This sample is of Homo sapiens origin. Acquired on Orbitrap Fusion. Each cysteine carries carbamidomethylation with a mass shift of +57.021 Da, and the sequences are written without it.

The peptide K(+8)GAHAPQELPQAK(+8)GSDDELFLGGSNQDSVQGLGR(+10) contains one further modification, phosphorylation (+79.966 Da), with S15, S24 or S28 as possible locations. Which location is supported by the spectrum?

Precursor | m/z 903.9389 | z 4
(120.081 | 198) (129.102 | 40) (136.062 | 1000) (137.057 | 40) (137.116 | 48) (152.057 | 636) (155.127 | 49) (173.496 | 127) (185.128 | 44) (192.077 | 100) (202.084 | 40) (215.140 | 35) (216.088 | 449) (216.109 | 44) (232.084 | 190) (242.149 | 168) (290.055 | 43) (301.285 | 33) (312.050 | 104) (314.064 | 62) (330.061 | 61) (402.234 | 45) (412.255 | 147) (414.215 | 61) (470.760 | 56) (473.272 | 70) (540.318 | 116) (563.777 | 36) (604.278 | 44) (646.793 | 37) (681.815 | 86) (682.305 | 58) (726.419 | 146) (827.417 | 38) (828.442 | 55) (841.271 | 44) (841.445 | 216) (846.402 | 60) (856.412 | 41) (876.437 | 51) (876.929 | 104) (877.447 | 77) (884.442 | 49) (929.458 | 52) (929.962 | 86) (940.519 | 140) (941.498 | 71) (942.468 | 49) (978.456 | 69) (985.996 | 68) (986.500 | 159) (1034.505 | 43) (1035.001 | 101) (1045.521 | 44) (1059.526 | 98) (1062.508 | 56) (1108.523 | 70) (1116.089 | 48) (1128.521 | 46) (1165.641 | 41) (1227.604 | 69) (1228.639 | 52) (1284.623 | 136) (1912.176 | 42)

It is on S15, making the peptide K(+8)GAHAPQELPQAK(+8)GS(ph)DDELFLGGSNQDSVQGLGR(+10). b19 2+ at 1035.001, b20 2+ at 1108.523 and y13 at 1284.623 can be matched with the modification on S15, but not with it on S24. For y7 at 726.419, y8 at 841.445 and y13 at 1284.623, S15 gives a match and placement on S28 gives none.

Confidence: 99%
Annotated peaks: 185.128 [y1 +R(+10)] | 242.149 [y2 +G] | 412.255 [y4 +GL] | 540.318 [y5 +Q] | 726.419 [y7 +SV] | 841.445 [y8 +D] | 1227.604 [y12] | 1284.623 [y13 +G] | 929.458 [y26 3+] | 402.234 [b4] | 473.272 [b5 +A] | 827.417 [b8 +PQE] | 414.215 [b8 2+] | 940.519 [b9 +L] | 470.760 [b9 2+] | 1165.641 [b11 +PQ] | 856.412 [b16 2+] | 978.456 [b18 2+ +DE] | 1035.001 [b19 2+ +L] | 1108.523 [b20 2+ +F] | 942.468 [y18-H2O 2+] | 985.996 [b19-H3PO4 2+] | 1059.526 [b20-H3PO4 2+] | 1116.089 [b21-H3PO4 2+] | 202.084 [int GGS] | 120.081 [Imm-F] | 986.500 [b19-H3PO4 2+ isotope]